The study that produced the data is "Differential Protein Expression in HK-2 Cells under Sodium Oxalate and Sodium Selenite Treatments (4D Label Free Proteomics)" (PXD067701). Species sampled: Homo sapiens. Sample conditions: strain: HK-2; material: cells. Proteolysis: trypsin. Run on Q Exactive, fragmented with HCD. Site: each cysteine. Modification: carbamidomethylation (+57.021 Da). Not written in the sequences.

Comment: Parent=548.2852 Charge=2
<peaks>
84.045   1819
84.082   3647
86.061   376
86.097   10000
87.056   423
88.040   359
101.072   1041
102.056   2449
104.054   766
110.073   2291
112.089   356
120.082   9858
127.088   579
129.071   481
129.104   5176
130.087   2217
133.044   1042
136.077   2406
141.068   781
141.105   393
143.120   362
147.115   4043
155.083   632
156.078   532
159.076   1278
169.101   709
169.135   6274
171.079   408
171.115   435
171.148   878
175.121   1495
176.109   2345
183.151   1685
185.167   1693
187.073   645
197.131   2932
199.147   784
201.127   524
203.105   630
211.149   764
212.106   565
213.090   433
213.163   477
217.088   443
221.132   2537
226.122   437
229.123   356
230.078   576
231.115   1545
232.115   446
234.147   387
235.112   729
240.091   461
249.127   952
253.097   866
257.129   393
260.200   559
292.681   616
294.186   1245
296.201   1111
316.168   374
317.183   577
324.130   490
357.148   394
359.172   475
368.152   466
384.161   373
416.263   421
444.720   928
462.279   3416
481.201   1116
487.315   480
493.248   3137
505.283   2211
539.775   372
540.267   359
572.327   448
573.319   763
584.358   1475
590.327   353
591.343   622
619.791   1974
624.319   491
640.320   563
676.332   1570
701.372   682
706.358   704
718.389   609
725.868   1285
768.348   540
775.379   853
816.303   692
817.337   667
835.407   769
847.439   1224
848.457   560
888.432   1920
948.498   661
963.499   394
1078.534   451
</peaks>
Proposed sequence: FTEQQPAFK, 0.99
PTMs: none
Chemical formula: C51H74N12O15
Theoretical neutral mass: 1094.5397 Da
Precursor error: +14.8 ppm
Matched intensity: 36%
Bond coverage: 7 of 8
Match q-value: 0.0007
Protein: Volume-regulated anion channel subunit LRRC8E (LRRC8E, Q6NSJ5)
Position in protein: 10-18
Precursor neutral mass: 1094.556 Da
Specificity: one end was not made by the enzyme
What each peak is:
- imm E-H2O, 84.05
- imm K-NH3, 84.08
- imm Q, 101.07
- imm E, 102.06
- imm F, 120.08
- y1-H2O, 129.10
- y1-NH3, 130.09
- y1, 147.12
- a2, 221.13
- b2-H2O, 231.12
- b2, 249.13
- y2, 294.19
- internal-PAF, 316.17
- y4, 462.28
- prec-NH3++, 539.78
- y5-NH3, 573.32
- y5, 590.33
- y6-NH3, 701.37
- y6, 718.39
- y7, 847.44
- y8, 948.50